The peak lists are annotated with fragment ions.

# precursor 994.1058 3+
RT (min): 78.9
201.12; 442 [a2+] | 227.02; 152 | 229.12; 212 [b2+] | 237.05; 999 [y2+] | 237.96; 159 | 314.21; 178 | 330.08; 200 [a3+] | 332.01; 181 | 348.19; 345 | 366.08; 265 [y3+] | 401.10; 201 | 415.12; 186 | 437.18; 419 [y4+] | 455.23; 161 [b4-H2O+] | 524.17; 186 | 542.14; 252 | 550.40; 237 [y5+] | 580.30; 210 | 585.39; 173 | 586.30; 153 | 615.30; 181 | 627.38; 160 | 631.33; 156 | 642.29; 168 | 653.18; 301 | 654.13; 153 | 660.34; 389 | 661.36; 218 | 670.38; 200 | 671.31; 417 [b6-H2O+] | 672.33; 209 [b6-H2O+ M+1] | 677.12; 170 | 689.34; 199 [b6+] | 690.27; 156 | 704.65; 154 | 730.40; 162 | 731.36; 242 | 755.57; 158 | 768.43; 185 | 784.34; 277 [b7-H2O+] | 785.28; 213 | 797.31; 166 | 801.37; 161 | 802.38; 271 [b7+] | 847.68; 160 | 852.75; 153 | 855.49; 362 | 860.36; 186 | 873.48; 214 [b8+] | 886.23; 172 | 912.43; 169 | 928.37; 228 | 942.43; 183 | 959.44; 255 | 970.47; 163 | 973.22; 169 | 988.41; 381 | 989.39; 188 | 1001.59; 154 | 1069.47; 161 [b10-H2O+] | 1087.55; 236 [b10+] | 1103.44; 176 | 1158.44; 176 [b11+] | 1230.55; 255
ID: EVEDSELADVAAVSAGNNDEIGNMIAEAM[Oxidation] (confidence 90%)
Modified residues: oxidation on M29; Chemical formula: C120H194N32O52S2; Error: -0.2 ppm; Matched intensity: 35%; Bonds covered: 10 of 28; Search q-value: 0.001; Organism: Arabidopsis thaliana; Measured neutral mass: 2979.296 Da

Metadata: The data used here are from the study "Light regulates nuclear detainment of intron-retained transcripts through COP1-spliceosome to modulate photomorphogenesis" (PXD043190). Sampled organism(s): Arabidopsis thaliana. The sample: genotype: DCS6 overexpression (YFP tag); treatment: immunoprecipitation bait DCS6 (YFP tag). Proteins were cut into peptides with trypsin. For these measurements the instrument was Orbitrap Fusion and fragmentation was done by HCD. Low-resolution MS/MS; allow 0.5 m/z on fragment masses.